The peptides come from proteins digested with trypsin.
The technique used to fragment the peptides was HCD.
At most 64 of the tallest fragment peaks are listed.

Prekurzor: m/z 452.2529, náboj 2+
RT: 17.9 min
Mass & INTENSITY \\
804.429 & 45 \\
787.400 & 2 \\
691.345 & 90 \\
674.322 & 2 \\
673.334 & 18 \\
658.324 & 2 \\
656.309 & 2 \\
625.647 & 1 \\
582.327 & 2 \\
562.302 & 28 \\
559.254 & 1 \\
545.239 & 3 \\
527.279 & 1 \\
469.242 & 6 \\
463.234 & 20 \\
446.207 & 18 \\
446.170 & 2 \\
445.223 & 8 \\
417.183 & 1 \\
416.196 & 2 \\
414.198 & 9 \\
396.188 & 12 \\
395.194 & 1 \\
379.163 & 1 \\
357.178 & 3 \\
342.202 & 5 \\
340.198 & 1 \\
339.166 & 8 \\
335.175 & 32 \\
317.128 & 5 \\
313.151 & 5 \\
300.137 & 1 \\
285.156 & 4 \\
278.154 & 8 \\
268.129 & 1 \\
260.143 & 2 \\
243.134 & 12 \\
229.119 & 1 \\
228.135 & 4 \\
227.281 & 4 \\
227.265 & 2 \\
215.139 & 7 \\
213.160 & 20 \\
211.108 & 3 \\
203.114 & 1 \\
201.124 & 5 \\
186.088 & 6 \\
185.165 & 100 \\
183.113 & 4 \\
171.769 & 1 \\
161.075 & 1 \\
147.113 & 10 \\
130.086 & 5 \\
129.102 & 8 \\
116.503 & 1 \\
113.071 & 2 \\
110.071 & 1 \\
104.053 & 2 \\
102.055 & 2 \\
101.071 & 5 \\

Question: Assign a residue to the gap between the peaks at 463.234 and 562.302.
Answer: The spacing of 99.068 matches valine (V), whose residue mass is 99.068.

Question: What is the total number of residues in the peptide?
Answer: Peptide length = 8 residues.

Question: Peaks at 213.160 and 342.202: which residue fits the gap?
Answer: The peaks are 129.042 apart, matching glutamate (E) with residue mass 129.043.

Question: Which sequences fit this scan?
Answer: VLEVQGMK
Confidence in the match: 99%

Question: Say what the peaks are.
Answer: 147.113 (y1) | 278.154 (y2) | 335.175 (y3) | 463.234 (y4) | 562.302 (y5) | 691.345 (y6) | 804.429 (y7) | 213.160 (b2) | 342.202 (b3) | 129.102 (y1-H2O) | 130.086 (y1-NH3) | 260.143 (y2-H2O) | 445.223 (y4-H2O) | 446.207 (y4-NH3) | 673.334 (y6-H2O) | 674.322 (y6-NH3) | 787.400 (y7-NH3) | 185.165 (a2) | 186.088 (internal QG) | 201.124 (internal EV-CO) | 211.108 (internal EV-H2O) | 215.139 (internal LE-CO) | 228.135 (internal VQ) | 229.119 (internal EV) | 243.134 (internal LE) | 285.156 (internal VQG) | 317.128 (internal QGM) | 339.166 (internal EVQ-H2O) | 357.178 (internal EVQ) | 414.198 (internal EVQG) | 416.196 (internal VQGM) | 101.071 (immonium Q) | 102.055 (immonium E) | 104.053 (immonium M)

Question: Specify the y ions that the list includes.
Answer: y1, y2, y3, y4, y5, y6 and y7.

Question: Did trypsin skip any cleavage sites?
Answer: Count: 0.

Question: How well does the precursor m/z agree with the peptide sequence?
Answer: From the calculated m/z, 452.2520, an error of +1.9 ppm follows.

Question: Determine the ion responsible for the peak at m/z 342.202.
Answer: The ion b3 gives the peak at m/z 342.202; it corresponds to the first 3 residues (VLE), charge 1+.